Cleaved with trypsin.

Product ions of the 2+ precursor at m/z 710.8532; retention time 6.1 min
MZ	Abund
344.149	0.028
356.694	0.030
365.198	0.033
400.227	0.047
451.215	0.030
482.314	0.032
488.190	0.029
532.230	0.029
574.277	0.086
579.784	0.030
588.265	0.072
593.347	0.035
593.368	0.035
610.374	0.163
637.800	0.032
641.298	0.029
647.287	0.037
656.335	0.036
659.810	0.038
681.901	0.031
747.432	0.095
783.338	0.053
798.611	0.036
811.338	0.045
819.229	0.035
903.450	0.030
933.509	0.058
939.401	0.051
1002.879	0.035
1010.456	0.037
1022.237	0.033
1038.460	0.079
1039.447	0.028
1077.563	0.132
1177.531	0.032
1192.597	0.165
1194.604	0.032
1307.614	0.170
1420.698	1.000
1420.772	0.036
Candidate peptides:
- LDDGSWHQVHVK (confidence 99%)
Modifications: none
Chemical formula: C63H93N19O19
Intensity explained: 71%
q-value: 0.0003
Peak labels:
344.15 → b3
482.31 → y4
488.19 → b5
588.27 → b10^2+
593.35 → y5-NH3
610.37 → y5
637.80 → b11^2+
747.43 → y6
811.34 → b7
933.51 → y7
939.40 → b8
1038.46 → b9
1077.56 → y9
1192.60 → y10
1307.61 → y11
1420.70 → parent